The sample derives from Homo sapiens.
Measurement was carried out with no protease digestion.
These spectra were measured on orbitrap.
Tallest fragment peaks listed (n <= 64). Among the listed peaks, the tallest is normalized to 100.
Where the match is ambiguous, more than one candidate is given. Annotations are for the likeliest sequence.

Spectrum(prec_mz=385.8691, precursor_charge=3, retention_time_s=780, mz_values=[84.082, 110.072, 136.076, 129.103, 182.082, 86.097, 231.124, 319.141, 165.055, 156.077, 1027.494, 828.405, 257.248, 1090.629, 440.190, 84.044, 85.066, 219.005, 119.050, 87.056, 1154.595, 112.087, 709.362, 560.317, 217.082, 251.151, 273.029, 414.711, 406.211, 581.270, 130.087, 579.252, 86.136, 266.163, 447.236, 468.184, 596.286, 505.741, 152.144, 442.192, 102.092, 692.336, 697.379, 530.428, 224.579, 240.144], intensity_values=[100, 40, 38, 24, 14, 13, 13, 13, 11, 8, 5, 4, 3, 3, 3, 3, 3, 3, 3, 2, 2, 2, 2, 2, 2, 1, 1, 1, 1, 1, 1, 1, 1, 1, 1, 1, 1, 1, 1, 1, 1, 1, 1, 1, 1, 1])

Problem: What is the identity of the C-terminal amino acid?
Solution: Residue: tyrosine (Y).

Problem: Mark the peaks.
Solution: 182.082 [y1+ +Y] | 319.141 [y2+ +H] | 447.236 [y3+ +K] | 560.317 [y4+ +L] | 697.379 [y5+ +H] | 406.211 [y6++ +N] | 1027.494 [y8+ +TD] | 596.286 [b5+] | 709.362 [b6+ +L] | 505.741 [y8-NH3++] | 442.192 [b4-NH3+] | 579.252 [b5-NH3+] | 692.336 [b6-NH3+] | 217.082 [TD internal] | 251.151 [HL internal] | 266.163 [KH internal] | 468.184 [TDNH internal] | 84.082 [K-NH3 immonium] | 86.097 [L/I immonium] | 87.056 [N immonium] | 110.072 [H immonium] | 136.076 [Y immonium]

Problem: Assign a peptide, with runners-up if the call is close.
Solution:
* KTDNHLKHY [99%]

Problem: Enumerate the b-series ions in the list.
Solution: b5 and b6.

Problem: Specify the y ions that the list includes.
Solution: y1, y2, y3, y4, y5, y6 and y8.

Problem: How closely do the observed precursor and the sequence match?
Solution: Expected m/z 385.8684; deviation +1.9 ppm.

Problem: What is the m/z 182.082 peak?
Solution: Assignment for m/z 182.082: y1+, i.e. the last residue (Y), charge 1+.